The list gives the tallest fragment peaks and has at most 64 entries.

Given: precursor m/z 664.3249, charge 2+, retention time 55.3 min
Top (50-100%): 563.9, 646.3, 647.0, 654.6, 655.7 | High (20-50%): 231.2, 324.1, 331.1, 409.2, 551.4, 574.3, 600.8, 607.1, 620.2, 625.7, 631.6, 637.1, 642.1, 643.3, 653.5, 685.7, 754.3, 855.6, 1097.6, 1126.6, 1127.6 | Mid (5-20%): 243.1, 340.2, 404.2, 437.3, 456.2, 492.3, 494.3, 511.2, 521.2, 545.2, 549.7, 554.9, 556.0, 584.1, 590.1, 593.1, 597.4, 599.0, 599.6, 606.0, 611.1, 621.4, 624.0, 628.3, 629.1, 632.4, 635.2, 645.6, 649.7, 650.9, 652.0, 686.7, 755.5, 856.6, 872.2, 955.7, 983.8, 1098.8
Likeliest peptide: no reliable match
Observed mass: 1326.635 Da

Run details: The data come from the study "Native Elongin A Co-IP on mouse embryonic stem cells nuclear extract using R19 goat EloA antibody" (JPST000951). Biological source: Mus musculus. Recorded for this sample: strain: embryonic stem cells; material: nuclear extract; genotype: wild type; treatment: anti-Elongin A antibody pull-down; extract: co-immunoprecipitation, in-gel trypsin digest. Peptides were generated by digestion with trypsin. The instrument in this experiment was LTQ Orbitrap Velos; ions were fragmented by CID. The fragment scans are low resolution (about ±0.5 m/z).